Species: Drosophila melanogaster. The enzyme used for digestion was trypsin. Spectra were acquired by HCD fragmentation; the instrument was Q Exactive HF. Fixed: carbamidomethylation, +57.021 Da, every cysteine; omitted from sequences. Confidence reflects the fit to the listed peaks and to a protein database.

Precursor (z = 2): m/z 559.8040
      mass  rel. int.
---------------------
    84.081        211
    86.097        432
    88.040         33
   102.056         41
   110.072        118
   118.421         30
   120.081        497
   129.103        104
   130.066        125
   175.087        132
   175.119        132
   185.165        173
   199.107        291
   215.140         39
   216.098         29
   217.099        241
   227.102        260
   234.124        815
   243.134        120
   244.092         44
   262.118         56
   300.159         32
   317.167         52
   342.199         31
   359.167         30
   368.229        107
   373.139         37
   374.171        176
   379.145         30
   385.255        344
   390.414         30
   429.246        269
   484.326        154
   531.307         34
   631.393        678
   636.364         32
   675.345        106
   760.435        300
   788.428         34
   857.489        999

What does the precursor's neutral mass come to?
The value is 1117.593 Da, the product of (m/z − 1.00728) and 2.

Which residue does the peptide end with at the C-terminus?
Arginine (R).

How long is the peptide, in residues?
Residue count: 9.

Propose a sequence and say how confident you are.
{"NFPEFVPLR": "99%"}

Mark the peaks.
{"86.097": "imm L/I", "102.056": "imm E", "120.081": "imm F", "175.119": "y1", "199.107": "int(PE-CO)", "227.102": "int(PE)", "234.124": "a2", "262.118": "b2", "359.167": "b3", "368.229": "y3-NH3", "374.171": "int(FPE)", "385.255": "y3", "429.246": "y7 2+", "484.326": "y4", "631.393": "y5", "760.435": "y6", "857.489": "y7"}

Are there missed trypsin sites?
Missed cleavages: none.

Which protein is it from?
V-type proton ATPase catalytic subunit A isoform 2 (Vha68-2, Q27331), residues 465 to 473.

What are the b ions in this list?
b2 and b3.